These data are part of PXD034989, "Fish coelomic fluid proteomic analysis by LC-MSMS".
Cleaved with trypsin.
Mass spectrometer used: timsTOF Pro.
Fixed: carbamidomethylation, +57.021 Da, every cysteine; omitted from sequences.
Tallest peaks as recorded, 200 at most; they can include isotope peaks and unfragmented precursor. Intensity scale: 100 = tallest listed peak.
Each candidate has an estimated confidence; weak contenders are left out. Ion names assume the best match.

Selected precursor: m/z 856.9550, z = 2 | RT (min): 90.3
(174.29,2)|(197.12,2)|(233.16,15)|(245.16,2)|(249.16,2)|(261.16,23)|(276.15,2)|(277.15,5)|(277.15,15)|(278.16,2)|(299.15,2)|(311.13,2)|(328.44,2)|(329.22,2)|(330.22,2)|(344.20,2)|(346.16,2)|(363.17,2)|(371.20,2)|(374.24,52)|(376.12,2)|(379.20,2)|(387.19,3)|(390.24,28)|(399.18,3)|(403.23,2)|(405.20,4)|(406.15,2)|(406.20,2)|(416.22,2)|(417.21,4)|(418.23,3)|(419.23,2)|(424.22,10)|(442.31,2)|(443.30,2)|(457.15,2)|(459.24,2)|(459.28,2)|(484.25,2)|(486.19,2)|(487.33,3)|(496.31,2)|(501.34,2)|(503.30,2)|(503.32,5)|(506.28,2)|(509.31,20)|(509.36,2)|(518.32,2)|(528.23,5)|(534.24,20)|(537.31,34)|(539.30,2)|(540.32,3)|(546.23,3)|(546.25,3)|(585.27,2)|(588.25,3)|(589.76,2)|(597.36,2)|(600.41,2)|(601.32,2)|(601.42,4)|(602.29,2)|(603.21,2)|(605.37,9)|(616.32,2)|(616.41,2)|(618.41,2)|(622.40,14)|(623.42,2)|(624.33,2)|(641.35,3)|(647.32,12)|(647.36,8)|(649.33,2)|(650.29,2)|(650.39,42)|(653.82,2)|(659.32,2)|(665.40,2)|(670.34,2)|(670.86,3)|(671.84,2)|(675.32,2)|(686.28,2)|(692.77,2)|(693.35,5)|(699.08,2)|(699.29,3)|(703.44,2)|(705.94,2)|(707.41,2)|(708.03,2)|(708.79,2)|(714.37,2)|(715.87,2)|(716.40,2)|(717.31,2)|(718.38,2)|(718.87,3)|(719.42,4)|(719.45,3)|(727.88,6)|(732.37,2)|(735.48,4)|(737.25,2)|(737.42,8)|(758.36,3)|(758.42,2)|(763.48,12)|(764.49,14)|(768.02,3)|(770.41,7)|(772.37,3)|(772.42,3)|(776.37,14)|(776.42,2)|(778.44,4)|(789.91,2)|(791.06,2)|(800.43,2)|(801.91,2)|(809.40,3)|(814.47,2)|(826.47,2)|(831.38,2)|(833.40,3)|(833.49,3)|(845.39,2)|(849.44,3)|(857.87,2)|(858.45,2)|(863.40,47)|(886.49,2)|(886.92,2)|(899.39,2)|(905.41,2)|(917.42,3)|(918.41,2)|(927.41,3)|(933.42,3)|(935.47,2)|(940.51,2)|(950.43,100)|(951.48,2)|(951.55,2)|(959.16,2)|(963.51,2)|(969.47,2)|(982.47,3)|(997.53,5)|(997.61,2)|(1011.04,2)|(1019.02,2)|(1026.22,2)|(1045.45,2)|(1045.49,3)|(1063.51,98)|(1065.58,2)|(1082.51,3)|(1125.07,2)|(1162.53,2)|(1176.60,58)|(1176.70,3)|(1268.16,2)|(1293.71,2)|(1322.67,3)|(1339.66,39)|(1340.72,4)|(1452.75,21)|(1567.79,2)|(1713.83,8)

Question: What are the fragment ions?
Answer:
276.15: y2
405.20: y3
534.24: y4
647.32: y5
776.37: y6
863.40: y7
950.43: y8
1063.51: y9
1176.60: y10
1339.66: y11
670.34: y11++
1452.75: y12
261.16: b2
374.24: b3
537.31: b4
650.39: b5
763.48: b6
387.19: y3-H2O
758.36: y6-H2O
845.39: y7-H2O
233.16: a2
509.31: a4
622.40: a5
735.48: a6
249.16: internal-LY-CO
277.15: internal-LY
390.24: internal-ILY
503.32: internal-ILYL
406.20: y3 isotope

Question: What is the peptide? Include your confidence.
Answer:
1. FILYLLSSEIEEEK	0.99

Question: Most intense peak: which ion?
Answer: The ion observed at m/z 950.43 is y8. It represents the last 8 residues (SSEIEEEK), charge 1+.

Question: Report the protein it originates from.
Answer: Uncharacterized protein (A0A8C1S2P8, Cyprinus carpio), residues 389 to 402 (not unique: other genes encoding it, 5).